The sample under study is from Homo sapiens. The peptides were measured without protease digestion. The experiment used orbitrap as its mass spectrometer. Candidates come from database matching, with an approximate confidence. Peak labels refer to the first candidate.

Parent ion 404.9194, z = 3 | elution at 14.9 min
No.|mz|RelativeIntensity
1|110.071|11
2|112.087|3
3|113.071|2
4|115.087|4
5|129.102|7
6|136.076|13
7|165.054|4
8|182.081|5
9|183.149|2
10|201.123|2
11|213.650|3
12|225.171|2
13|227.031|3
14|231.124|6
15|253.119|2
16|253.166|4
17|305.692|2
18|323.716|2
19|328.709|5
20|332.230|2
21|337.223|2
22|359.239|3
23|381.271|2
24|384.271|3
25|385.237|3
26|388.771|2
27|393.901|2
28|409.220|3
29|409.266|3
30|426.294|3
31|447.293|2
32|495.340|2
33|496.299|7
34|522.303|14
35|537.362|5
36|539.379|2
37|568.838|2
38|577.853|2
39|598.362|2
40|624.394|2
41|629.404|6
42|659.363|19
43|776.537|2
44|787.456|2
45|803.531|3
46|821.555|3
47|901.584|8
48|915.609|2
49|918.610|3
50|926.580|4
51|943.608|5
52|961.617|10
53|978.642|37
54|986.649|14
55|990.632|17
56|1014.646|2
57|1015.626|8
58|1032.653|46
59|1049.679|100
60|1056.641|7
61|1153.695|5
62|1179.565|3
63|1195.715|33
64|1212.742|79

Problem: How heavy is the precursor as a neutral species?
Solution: 1211.736 Da, found by subtracting 1.00728 from the m/z and multiplying the difference by 3.

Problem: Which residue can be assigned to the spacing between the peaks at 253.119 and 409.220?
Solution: The gap is 156.101, which matches arginine (R), residue mass 156.101.

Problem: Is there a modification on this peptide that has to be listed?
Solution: None.

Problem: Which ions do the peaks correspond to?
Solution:
ion	m/z
y1 +Y	182.081
y2 +A	253.119
y3 +R	409.220
y4 +L	522.303
y5 +H	659.363
y6 +K	787.456
y8 +LR	1056.641
b3 +RLR	426.294
b3^2+	213.650
b2-NH3	253.166
b3-NH3	409.266
b4-NH3	537.362
b5-H2O^2+	337.223
b7-NH3	943.608
b8-NH3	1014.646
precursor	1212.742
imm H	110.071
imm R-NH3	112.087
imm Y	136.076

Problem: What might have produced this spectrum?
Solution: RLRKHLRAY (99%)

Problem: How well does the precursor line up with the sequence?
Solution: The m/z calculates to 404.9194, so the error is 0.0 ppm.

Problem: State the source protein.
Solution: C-X-C motif chemokine 16 (CXCL16, Q9H2A7), residues 57 to 65.

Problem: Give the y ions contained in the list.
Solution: y1, y2, y3, y4, y5, y6 and y8.

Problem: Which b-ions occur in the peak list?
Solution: b3.